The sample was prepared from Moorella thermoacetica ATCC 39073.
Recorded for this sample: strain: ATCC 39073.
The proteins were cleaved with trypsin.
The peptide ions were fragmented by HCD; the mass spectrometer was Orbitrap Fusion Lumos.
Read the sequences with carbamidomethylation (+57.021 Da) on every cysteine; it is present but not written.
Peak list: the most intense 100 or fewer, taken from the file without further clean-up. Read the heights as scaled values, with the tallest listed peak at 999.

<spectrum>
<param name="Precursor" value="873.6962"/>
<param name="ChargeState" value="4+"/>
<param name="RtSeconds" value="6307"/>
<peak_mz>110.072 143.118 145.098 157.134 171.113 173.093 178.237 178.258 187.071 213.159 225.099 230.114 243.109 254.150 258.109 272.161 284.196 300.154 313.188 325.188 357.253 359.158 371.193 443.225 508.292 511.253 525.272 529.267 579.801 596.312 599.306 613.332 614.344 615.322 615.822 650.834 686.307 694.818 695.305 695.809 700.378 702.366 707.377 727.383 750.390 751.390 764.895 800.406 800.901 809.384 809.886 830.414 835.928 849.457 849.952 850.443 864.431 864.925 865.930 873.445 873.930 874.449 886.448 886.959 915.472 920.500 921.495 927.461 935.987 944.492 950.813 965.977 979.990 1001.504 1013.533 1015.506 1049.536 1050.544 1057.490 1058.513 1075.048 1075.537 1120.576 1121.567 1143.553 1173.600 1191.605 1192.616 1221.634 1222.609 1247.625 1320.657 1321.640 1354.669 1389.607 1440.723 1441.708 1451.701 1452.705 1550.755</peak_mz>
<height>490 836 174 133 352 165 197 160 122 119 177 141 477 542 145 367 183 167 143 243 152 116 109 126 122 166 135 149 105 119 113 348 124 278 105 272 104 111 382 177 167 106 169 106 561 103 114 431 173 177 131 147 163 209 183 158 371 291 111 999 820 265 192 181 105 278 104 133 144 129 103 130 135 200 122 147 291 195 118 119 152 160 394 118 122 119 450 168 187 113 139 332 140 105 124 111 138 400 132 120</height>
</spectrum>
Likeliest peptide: GITAGELAATIHAHPTLSEAVMEAAEAVHGLSIHS (confident)
PTMs: none
Monoisotopic mass: 3490.7515 Da
Precursor error: +1.2 ppm
Bond coverage: 21 of 34
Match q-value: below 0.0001
Neutral mass: 3490.756 Da
Order not shown by the fragments: G1-I2, A4-E6, T10-I11, H12-A13, P15-E19, G30-L31, S32-I33, H34-S35
What each peak is:
a2: 143.12
y7: 750.39
b3-H2O: 254.15
imm(H): 110.07
y2: 243.11
y12: 1191.61
y14: 1451.70
y11: 1120.58
b3: 272.16
b2: 171.11
y6: 613.33
y13: 1320.66
y10: 1049.54
y9: 920.50
b4-H2O: 325.19
y8: 849.46
y10 isotope: 1050.54
y2-H2O: 225.10
int(TA-CO): 145.10
y12 isotope: 1192.62
int(GEL): 300.15
b6-H2O: 511.25
int(TA): 173.09
y21++: 1075.05
b6: 529.27
int(AGE): 258.11
b19++: 935.99
int(TAG): 230.11
y24++: 1247.63
y10++: 525.27
y14 isotope: 1452.71
y4: 443.23
int(GE): 187.07
y22++: 1143.55
y15: 1550.76
y12++: 596.31
y12-H2O: 1173.60
int(TAGE): 359.16
int(PTLSEA): 599.31
int(AGEL): 371.19
y26++: 1354.67
y9 isotope: 921.50
y7 isotope: 751.39
y28+++: 950.81